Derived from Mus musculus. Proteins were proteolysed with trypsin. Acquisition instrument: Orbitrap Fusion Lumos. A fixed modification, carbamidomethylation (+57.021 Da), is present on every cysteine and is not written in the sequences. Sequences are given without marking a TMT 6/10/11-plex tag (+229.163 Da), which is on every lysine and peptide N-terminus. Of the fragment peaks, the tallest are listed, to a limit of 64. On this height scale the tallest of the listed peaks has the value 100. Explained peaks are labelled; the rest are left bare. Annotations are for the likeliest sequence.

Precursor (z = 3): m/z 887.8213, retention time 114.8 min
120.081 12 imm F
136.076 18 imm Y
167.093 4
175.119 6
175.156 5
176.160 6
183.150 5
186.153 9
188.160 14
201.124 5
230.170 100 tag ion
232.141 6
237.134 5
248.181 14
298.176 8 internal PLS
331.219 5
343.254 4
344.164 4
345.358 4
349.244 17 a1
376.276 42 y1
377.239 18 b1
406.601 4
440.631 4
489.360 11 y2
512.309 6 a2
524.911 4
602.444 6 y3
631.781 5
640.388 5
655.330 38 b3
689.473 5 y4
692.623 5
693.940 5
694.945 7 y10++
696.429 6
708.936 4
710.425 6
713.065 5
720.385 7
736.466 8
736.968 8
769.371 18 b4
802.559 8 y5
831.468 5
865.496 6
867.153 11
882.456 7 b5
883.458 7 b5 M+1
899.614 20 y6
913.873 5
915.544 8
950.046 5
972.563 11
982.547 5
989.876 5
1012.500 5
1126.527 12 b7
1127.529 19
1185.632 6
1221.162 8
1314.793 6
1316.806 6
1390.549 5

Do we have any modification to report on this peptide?
Yes, this peptide carries oxidation on M8.

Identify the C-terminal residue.
That is lysine (K).

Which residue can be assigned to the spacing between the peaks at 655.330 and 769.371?
The residue matching the gap of 114.041 is asparagine (N), residue mass 114.043.

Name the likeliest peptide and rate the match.
- FYDNIEDM[Oxidation]IGYRPLSLIK 99%

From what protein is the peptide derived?
Sodium- and chloride-dependent GABA transporter 3 (Slc6a11, P31650), residues 491 to 508.

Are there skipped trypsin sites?
It has none.

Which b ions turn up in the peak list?
b1, b3, b4, b5 and b7.